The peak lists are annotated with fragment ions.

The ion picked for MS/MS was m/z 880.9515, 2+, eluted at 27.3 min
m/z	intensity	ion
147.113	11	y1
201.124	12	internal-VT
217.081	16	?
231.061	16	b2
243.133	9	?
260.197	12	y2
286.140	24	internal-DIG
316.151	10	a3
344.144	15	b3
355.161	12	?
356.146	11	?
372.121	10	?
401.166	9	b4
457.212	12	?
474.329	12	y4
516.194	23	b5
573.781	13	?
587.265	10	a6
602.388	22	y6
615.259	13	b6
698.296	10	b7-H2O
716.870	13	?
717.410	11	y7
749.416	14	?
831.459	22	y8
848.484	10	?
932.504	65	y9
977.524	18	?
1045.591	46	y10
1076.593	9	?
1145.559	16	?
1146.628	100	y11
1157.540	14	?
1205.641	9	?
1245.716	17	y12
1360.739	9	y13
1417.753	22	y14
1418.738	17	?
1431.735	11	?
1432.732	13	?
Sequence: DDIGDVTITNDGATILK
Est. probability: 0.99
Could also be: none in contention
Mods: none
Chemical formula: C74H125N19O30
Theoretical neutral mass: 1759.8840 Da
Share of listed intensity explained: 68%
From protein: T-complex protein 1 subunit alpha (TCP1, P17987)
Protein positions: 47-63
Neutral mass: 1759.888 Da

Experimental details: Sample species: Homo sapiens. Conditions of this sample: run type: fraction series; strain: Hep3B; material: cells; health: hepatocellular carcinoma; method: Q Exactive, data-dependent LC-MS/MS; fraction: fraction 22. Peptide fragmentation: HCD.